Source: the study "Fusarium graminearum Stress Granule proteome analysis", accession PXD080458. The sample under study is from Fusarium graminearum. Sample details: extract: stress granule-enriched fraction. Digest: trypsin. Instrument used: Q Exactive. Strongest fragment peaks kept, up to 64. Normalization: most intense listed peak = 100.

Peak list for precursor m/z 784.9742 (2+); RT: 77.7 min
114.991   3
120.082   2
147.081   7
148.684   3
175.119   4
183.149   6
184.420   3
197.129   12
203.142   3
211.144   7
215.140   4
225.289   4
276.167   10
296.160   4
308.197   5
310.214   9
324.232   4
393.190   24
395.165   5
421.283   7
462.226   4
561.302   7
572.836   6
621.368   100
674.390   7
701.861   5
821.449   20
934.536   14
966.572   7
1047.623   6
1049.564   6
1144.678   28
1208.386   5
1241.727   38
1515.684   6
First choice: LTLPPLLFLVGETR
Confidence: secure
Not ruled out: -
Elemental formula: C75H125N17O19
Theoretical neutral mass: 1567.9338 Da
Error: +0.1 ppm
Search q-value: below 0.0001
Species: Gibberella zeae
Measured neutral mass: 1567.934 Da
Residues whose order the peaks leave open: L1-T2, G11-E12
Peaks accounted for:
120.082: imm. F
175.119: y1
183.149: LP-28 internal
197.129: b2-18
211.144: LP internal
215.140: b2
276.167: y2
308.197: LPP internal
310.214: b3-18
324.232: PLL internal
421.283: LPPL internal
462.226: y4
561.302: y5
572.836: y10^2
621.368: y11^2
674.390: y6
821.449: y7
934.536: y8
1047.623: y9
1144.678: y10
1241.727: y11